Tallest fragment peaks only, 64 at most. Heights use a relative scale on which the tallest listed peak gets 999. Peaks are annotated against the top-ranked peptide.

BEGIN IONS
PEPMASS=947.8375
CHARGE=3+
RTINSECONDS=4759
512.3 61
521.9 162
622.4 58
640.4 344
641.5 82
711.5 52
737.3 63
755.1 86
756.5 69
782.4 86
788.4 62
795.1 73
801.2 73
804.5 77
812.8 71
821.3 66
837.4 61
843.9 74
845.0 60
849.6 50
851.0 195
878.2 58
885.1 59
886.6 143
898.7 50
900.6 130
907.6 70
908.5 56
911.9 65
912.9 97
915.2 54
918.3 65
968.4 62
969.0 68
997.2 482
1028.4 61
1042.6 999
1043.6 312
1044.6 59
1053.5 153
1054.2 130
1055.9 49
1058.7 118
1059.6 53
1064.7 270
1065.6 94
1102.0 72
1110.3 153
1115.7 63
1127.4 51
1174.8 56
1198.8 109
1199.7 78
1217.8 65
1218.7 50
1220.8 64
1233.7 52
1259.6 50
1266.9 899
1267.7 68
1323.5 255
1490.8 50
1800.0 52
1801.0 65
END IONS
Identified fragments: {"640.4": "y(6)", "711.5": "y(7)", "782.4": "y(8)", "1042.6": "y(10)", "521.9": "y(10) 2+", "968.4": "y(18) 2+", "997.2": "y(19) 2+", "1053.5": "y(20) 2+", "1110.3": "y(21) 2+", "1174.8": "y(22) 2+", "1266.9": "y(24) 2+", "1323.5": "y(25) 2+", "849.6": "b(8)", "851.0": "b(16) 2+", "1800.0": "b(17)", "900.6": "b(17) 2+", "622.4": "y(6)-H2O", "1198.8": "y(12) or b(23) 2+", "641.5": "y(6) M+1", "1043.6": "y(10) M+1", "1801.0": "b(17) M+1"}
Possible peptides: {"VPLPSEILGPVDQYLGVPYAAPPIGEK and a sodium ion in place of a proton (+21.982 Da), position not fixed by the fragments": "strong"}

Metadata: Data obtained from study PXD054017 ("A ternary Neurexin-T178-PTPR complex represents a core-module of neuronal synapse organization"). The study covers Mus musculus and Rattus norvegicus. The sample: material: brain membrane fraction; treatment: affinity purification with anti-GBRA1; method: Orbitrap Elite, CID top10. The proteins had been digested by trypsin. Fragments were measured at unit resolution, so match them within 0.5 m/z.